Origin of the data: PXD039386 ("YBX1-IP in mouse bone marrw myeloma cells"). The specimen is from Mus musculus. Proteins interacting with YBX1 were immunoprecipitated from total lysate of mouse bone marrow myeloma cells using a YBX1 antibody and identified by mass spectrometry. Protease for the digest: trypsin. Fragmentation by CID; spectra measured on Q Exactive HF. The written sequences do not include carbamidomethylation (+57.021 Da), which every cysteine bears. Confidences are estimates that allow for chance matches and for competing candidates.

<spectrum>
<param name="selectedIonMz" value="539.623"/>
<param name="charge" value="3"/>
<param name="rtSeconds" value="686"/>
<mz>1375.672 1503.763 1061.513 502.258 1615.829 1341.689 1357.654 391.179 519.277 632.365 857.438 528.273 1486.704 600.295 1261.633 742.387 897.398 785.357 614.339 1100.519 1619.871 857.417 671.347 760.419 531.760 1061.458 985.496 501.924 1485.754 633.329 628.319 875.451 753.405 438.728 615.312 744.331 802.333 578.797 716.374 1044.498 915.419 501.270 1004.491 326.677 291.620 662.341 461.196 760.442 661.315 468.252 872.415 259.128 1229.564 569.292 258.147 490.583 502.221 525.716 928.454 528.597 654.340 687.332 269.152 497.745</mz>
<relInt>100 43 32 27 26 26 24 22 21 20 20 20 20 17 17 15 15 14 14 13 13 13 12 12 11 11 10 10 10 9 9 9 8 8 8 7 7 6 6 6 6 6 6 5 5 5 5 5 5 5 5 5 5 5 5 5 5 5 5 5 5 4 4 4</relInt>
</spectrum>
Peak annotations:
| m/z | ion |
|---|---|
| 258.147 | y2-H2O |
| 259.128 | y2-NH3 |
| 391.179 | y3 |
| 501.270 | y4-H2O |
| 501.924 | y14^3 |
| 502.258 | y4-NH3 |
| 519.277 | y4 |
| 578.797 | y10-H2O^2 |
| 632.365 | y5 |
| 662.341 | b13-H2O^2 |
| 671.347 | b13^2 |
| 760.419 | y6 |
| 857.438 | b9 |
| 875.451 | y7 |
| 985.496 | b10 |
| 1004.491 | y8 |
| 1044.498 | y9-NH3 |
| 1061.513 | y9 |
| 1261.633 | y11 |
| 1341.689 | b13 |
| 1357.654 | y13-H2O |
| 1375.672 | y13 |
| 1485.754 | y14-H2O |
| 1503.763 | y14 |
Rank 1: LKGGSLGEN[+0.9840]QIKDEK (99%)
Molecular formula: C68H117N19O26
Matched intensity: 56%
Cleavages seen: 11 of 14
From protein: Caldesmon 1 (Cald1, E9QA16)
Residues: 196-210
Protein's organism: Mus musculus
Observed mass: 1615.847 Da
Order not fixed by the main ion series: S5-L6, E14-K15